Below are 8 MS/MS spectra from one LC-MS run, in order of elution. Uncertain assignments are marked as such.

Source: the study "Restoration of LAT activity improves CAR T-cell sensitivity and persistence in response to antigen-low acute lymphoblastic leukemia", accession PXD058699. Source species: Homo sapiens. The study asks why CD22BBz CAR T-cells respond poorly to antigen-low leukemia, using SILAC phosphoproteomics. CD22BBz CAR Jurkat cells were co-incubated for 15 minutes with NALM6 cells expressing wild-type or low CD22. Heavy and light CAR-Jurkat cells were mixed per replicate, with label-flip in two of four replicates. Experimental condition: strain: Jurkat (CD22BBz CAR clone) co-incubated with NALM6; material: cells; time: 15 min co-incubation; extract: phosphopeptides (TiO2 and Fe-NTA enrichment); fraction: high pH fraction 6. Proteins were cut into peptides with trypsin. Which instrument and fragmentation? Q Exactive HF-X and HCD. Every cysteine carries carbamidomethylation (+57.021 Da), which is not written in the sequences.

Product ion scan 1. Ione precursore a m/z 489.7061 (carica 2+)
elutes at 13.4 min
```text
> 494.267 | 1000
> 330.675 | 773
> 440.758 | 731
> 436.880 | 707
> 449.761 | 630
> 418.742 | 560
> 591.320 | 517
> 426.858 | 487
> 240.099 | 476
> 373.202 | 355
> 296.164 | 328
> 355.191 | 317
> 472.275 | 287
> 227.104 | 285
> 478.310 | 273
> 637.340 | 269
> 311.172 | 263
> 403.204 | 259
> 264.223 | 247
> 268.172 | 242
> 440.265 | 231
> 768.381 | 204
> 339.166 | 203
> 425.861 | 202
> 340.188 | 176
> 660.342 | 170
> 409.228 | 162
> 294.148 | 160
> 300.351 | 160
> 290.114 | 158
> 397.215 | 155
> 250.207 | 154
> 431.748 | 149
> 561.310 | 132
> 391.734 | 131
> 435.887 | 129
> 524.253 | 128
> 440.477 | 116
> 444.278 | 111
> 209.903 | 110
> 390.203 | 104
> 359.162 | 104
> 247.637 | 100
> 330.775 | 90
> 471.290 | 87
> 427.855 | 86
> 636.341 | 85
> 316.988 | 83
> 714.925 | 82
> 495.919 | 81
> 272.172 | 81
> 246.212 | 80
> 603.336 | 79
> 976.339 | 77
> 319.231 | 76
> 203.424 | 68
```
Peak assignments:
- 268.172: y2 +SR(+6.02)
- 397.215: y3 +E
- 494.267: y4 +P
- 247.637: y4²⁺
- 591.320: y5 +P
- 296.164: y5²⁺
- 660.342: y6-H3PO4
- 330.675: y6-H3PO4²⁺
- 290.114: b3-H3PO4
Best candidate: GYS(+79.97)PPESR(+6.02)
Chance of being right: 0.98
Lower-ranked matches: -
Intensity explained: 25% | Cleavages seen: 4 of 7

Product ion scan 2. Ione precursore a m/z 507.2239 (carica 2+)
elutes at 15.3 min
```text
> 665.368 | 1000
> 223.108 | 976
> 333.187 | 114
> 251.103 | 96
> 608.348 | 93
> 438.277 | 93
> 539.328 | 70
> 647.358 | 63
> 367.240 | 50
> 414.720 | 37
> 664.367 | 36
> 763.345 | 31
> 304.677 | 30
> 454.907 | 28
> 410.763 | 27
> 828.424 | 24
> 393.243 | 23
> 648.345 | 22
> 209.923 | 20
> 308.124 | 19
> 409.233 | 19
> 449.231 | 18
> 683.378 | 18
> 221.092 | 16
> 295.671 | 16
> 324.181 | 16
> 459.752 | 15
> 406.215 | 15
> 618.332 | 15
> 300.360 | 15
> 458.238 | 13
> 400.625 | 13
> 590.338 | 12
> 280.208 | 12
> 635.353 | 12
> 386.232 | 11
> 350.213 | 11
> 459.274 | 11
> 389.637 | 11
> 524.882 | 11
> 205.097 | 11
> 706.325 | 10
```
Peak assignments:
- 280.208: y2 +VR(+6.02)
- 367.240: y3 +S
- 438.277: y4 +A
- 539.328: y5 +T
- 706.325: y6 +S(+79.97)
- 763.345: y7 +G
- 251.103: b2 +SY
- 308.124: b3 +G
- 350.213: y3-NH3
- 608.348: y6-H3PO4
- 304.677: y6-H3PO4²⁺
- 665.368: y7-H3PO4
- 333.187: y7-H3PO4²⁺
- 828.424: y8-H3PO4
- 414.720: y8-H3PO4²⁺
- 223.108: a2
- 458.238: parent-H3PO4²⁺
- 221.092: int(YG)
Best candidate: SYGS(+79.97)TASVR(+6.02)
Chance of being right: 0.99
Lower-ranked matches: -
Intensity explained: 85% | Cleavages seen: 6 of 8

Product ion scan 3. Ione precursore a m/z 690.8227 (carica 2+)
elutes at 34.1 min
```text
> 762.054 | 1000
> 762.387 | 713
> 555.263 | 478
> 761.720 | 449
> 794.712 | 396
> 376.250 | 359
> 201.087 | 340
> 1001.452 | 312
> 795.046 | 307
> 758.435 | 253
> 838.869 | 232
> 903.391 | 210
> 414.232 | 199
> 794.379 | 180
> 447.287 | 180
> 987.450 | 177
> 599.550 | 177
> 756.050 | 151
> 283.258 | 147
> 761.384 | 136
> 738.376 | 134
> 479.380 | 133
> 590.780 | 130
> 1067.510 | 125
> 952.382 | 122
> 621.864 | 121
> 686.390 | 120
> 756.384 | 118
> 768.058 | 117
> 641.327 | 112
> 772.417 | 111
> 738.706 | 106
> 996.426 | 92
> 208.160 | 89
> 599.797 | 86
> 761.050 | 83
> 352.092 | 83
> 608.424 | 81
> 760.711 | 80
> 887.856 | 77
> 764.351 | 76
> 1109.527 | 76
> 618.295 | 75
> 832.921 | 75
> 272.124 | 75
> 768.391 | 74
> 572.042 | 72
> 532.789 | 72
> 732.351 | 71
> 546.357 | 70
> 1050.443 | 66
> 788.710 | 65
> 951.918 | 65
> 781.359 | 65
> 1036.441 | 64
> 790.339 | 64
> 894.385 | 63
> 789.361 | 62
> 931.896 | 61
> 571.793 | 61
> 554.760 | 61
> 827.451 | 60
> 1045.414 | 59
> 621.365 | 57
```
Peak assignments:
- 208.160: y2 +GK(+4.03)
- 376.250: y4 +PA
- 447.287: y5 +A
- 546.357: y6 +V
- 758.435: y8 +PD
- 1109.527: y11 +PSS(+79.97)
- 555.263: y11²⁺
- 590.780: y12²⁺ +A
- 201.087: b2 +AE
- 272.124: b3 +A
- 827.451: y9-H3PO4
- 414.232: y9-H3PO4²⁺
- 352.092: int(PSS(+79.97))
Best candidate: AEAPSS(+79.97)PDVAPAGK(+4.03)
Chance of being right: 0.95
Lower-ranked matches: -
Intensity explained: 24% | Cleavages seen: 7 of 13

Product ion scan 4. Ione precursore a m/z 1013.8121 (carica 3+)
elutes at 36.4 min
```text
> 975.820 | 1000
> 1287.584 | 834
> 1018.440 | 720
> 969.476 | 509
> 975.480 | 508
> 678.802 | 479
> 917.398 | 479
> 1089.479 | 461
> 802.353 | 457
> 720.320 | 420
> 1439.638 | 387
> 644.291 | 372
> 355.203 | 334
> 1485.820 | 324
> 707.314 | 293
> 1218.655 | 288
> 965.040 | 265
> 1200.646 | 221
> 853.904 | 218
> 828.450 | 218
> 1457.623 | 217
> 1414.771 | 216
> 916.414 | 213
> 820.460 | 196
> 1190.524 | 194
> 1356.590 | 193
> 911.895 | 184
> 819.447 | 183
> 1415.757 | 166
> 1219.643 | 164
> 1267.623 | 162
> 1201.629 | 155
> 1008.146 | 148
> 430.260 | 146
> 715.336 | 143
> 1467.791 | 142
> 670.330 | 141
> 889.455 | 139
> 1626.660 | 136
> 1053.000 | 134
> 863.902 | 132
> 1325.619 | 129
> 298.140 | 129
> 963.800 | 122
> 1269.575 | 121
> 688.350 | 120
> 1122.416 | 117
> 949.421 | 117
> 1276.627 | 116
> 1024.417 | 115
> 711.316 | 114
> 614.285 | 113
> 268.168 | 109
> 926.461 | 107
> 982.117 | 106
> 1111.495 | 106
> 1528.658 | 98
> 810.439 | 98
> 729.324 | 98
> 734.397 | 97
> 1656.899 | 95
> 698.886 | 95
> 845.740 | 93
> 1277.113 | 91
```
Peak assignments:
- 268.168: y2 +SR(+6.02)
- 355.203: y3 +S
- 614.285: y6 +SGD
- 715.336: y7 +T
- 802.353: y8 +S
- 917.398: y9 +D
- 1018.440: y10 +T
- 1089.479: y11 +A
- 1190.524: y12 +T
- 1287.584: y13 +P
- 644.291: y13²⁺
- 1626.660: y16 +ATS(+79.97)
- 911.895: y18²⁺ +PV
- 1325.619: y26²⁺
- 1269.575: y13-H2O
- 1356.590: y14-H3PO4
- 678.802: y14-H3PO4²⁺
- 729.324: y15-H3PO4²⁺
- 670.330: b6-NH3
- 1200.646: b11-NH3
- 698.886: b13-NH3²⁺
- 1467.791: b14-NH3
- 734.397: b14-NH3²⁺
- 1277.113: b25-NH3²⁺
- 1008.146: parent-NH3³⁺
- 298.140: int(PAE)
- 430.260: int(EK(+4.03)PA)
Best candidate: QEK(+4.03)PAEK(+4.03)PAETPVATS(+79.97)PTATDSTSGDSSR(+6.02)
Chance of being right: 0.90
Lower-ranked matches: -
Intensity explained: 46% | Cleavages seen: 13 of 28

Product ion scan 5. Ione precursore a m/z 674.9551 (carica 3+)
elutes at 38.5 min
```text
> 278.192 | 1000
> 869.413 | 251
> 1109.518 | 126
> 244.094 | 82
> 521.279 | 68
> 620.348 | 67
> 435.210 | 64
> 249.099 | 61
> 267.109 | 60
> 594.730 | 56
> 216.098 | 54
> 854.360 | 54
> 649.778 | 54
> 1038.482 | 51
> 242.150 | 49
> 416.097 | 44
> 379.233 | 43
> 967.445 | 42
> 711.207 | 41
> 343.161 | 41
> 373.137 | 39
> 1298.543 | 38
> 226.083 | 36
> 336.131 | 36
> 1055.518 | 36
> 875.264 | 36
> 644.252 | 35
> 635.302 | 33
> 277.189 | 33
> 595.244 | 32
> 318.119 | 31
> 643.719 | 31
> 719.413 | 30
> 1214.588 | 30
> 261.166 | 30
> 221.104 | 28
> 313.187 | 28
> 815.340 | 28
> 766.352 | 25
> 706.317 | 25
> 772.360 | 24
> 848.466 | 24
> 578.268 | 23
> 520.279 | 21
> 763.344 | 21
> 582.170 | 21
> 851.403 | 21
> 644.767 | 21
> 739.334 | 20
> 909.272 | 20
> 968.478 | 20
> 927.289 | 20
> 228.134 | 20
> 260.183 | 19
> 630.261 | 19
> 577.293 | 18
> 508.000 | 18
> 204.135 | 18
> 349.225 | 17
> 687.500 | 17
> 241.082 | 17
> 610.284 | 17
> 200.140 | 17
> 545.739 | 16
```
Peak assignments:
- 278.192: y2 +PR(+6.02)
- 521.279: y5 +GAD
- 620.348: y6 +V
- 719.413: y7 +V
- 848.466: y8 +E
- 267.109: b2 +EH
- 260.183: y2-H2O
- 261.166: y2-NH3
- 249.099: b2-H2O
- 336.131: b3-H3PO4
- 416.097: b3-H2O
- 643.719: b10-H2O²⁺
- 228.134: int(VGA)
- 244.094: int(GAD)
- 343.161: int(VGAD)
Best candidate: EHS(+79.97)PSES(+79.97)EK(+4.03)EVVGADPR(+6.02)
Chance of being right: 0.50
Lower-ranked matches: EHS(+79.97)PS(+79.97)ESEK(+4.03)EVVGADPR(+6.02) 0.35

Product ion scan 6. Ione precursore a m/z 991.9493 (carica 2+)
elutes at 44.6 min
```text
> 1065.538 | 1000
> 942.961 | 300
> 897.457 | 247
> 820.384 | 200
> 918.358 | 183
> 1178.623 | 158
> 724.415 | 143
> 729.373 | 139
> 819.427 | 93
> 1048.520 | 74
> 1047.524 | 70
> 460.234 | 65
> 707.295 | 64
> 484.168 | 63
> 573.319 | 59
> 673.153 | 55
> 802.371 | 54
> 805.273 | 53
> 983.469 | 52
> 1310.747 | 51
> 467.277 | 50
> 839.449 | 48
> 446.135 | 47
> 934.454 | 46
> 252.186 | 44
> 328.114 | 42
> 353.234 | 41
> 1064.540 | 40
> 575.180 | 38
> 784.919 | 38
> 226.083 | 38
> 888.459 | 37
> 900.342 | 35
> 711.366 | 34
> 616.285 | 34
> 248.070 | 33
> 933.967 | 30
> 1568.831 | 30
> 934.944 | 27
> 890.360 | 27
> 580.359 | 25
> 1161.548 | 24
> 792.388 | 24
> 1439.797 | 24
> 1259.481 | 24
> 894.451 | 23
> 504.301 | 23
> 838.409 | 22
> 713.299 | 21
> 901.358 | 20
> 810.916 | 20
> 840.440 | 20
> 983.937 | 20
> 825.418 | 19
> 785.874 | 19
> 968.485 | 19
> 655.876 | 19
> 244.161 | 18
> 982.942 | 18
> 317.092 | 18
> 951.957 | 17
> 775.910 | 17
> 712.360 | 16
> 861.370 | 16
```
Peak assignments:
- 252.186: y2 +TK(+4.03)
- 353.234: y3 +T
- 467.277: y4 +N
- 580.359: y5 +L
- 724.415: y7 +GS
- 839.449: y8 +D
- 968.485: y9 +E
- 1065.538: y10 +P
- 1178.623: y11 +I
- 1310.747: y12 +K(+4.03)
- 655.876: y12²⁺
- 1439.797: y13 +E
- 1568.831: y14 +E
- 784.919: y14²⁺
- 248.070: b2 +SC
- 673.153: b5 +S(+79.97)EE
- 805.273: b6 +K(+4.03)
- 918.358: b7 +I
- 1259.481: b10 +PED
- 1047.524: y10-H2O
- 1048.520: y10-NH3
- 775.910: y14-H2O²⁺
- 819.427: y15-H3PO4²⁺
- 317.092: b3-H3PO4
- 446.135: b4-H3PO4
- 575.180: b5-H3PO4
- 707.295: b6-H3PO4
- 820.384: b7-H3PO4
- 900.342: b7-H2O
- 890.360: a7
- 942.961: parent-H3PO4²⁺
- 982.942: parent-H2O²⁺
- 504.301: int(EEK(+4.03)I)
Best candidate: SCS(+79.97)EEK(+4.03)IPEDGSLNTTK(+4.03)
Chance of being right: 0.99
Lower-ranked matches: -
Intensity explained: 70% | Cleavages seen: 13 of 16

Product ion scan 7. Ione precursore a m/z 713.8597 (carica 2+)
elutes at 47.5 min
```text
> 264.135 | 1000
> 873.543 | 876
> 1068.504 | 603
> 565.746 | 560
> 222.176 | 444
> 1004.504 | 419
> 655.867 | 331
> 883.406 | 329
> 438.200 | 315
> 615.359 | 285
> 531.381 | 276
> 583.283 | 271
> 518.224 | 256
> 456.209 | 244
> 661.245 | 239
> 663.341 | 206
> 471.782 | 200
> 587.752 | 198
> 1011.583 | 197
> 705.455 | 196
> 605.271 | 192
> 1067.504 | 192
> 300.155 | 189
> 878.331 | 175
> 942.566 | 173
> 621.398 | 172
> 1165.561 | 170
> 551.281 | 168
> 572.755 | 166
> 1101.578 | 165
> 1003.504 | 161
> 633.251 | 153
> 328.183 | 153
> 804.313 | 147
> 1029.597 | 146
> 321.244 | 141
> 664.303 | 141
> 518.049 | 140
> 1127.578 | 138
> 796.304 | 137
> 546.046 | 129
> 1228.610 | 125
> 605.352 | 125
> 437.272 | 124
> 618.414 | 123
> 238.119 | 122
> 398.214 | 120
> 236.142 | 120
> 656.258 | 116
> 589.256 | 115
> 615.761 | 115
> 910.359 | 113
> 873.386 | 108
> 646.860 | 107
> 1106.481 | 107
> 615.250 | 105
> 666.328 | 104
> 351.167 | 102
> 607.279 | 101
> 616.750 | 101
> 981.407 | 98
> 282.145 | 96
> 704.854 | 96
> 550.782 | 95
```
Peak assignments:
- 222.176: y2 +AK(+4.03)
- 321.244: y3 +V
- 531.381: y5 +PL
- 618.414: y6 +S
- 705.455: y7 +S
- 873.543: y9 +PA
- 437.272: y9²⁺
- 1127.578: y11 +SS(+79.97)
- 1228.610: y12 +T
- 663.341: y13²⁺ +P
- 300.155: b3 +TPT
- 1106.481: b11
- 942.566: y10-H3PO4
- 471.782: y10-H3PO4²⁺
- 1029.597: y11-H3PO4
- 282.145: b3-H2O
- 456.209: b5-H3PO4
- 878.331: b9-H2O
- 704.854: parent-H2O²⁺
Best candidate: TPTSS(+79.97)PASSPLVAK(+4.03)
Chance of being right: 0.98
Lower-ranked matches: -
Intensity explained: 31% | Cleavages seen: 9 of 13

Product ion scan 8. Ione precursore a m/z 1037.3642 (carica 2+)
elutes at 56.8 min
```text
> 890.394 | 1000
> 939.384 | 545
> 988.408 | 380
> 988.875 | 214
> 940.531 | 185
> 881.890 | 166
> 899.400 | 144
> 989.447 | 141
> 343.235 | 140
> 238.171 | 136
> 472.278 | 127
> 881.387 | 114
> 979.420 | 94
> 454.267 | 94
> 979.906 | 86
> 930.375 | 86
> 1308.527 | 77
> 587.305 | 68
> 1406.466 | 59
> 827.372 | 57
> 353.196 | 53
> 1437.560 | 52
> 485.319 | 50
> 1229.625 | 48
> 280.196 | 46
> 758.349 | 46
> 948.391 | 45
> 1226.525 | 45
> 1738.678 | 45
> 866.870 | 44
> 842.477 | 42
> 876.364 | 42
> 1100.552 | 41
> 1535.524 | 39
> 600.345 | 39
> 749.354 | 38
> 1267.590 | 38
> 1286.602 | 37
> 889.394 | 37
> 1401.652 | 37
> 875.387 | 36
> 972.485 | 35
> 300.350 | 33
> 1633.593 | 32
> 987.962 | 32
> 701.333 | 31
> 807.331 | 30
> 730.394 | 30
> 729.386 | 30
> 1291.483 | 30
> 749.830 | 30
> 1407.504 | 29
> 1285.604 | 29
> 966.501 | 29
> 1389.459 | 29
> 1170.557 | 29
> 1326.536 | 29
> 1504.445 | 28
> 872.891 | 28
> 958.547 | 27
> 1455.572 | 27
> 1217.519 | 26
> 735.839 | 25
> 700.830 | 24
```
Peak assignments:
- 343.235: y3 +PVK
- 472.278: y4 +E
- 587.305: y5 +D
- 1100.552: y9
- 1401.652: y12 +GDE
- 701.333: y12²⁺
- 454.267: y4-H2O
- 735.839: y13-H3PO4²⁺
- 876.364: y16-H3PO4²⁺
Best candidate: GS(+79.97)GGS(+79.97)S(+79.97)GDELREDDEPVK
Chance of being right: 0.85
Lower-ranked matches: -
Intensity explained: 11% | Cleavages seen: 5 of 17